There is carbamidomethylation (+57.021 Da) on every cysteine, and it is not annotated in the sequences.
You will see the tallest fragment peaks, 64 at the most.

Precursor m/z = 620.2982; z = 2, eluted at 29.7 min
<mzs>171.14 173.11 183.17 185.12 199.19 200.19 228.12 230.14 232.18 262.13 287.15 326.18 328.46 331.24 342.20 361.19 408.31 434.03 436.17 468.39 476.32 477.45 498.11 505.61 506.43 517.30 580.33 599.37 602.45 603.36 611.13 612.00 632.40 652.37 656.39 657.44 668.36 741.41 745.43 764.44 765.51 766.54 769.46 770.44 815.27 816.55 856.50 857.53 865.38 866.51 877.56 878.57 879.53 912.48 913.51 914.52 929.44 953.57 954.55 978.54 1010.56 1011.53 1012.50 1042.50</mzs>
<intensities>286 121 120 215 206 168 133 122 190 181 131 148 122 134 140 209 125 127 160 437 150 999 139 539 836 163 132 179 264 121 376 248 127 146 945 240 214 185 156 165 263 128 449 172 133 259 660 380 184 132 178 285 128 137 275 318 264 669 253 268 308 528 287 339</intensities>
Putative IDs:
  GDNPSLGMHVGR (confidence 99%)
Mods: none
Elemental formula: C50H82N18O17S
Explained intensity: 38%
Peak annotations: {"232.18": "y2 +GR", "331.24": "y3 +V", "468.39": "y4 +H", "599.37": "y5 +M", "656.39": "y6 +G", "769.46": "y7 +L", "856.50": "y8 +S", "953.57": "y9 +P", "477.45": "y9++", "173.11": "b2 +GD", "287.15": "b3 +N", "611.13": "precursor-H2O++", "657.44": "y6 iso1", "770.44": "y7 iso1", "857.53": "y8 iso1", "954.55": "y9 iso1"}

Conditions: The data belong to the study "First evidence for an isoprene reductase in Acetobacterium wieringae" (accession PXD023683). Experimental condition: organism: enrichment culture (Acetobacterium wieringae and Comamonas sp.); material: cells; medium: H2/bicarbonate minimal medium; treatment: isoprene; time: 10 days. Proteolysis: trypsin. Measured on Orbitrap Fusion Lumos (HCD). Fragments were measured at unit resolution, so match them within 0.5 m/z.